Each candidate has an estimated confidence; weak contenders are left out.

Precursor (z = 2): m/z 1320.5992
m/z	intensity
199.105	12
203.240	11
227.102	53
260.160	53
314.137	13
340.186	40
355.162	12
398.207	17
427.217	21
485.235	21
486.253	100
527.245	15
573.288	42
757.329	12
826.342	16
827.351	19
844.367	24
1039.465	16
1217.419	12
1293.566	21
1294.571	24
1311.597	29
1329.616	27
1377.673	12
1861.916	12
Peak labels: 227.102 PE internal, 260.160 y2, 314.137 ESP internal, 340.186 PEL internal, 355.162 QPE internal, 427.217 SPEL internal, 485.235 b5, 486.253 y4, 527.245 PTAEQ internal, 573.288 y5, 1039.465 b10, 1293.566 b13-H2O, 1294.571 b13-H2O isotope, 1329.616 y12
Peptide: SPTAQPEQAENSAPTAEQTESPELQ (90%)
Mods: none; Elemental formula: C108H170N30O47; Explained intensity: 72%; Bonds covered: 6 of 24; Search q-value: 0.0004; Neutral mass: 2639.184 Da

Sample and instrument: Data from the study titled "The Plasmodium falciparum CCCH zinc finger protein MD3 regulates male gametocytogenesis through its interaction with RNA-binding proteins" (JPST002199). BioID proximity labelling in gametocytes, streptavidin enrichment of biotinylated proteins, then LC-MS/MS proteomics. Sample details: organism: Plasmodium falciparum. The digestion used trypsin. The data were collected using HCD fragmentation.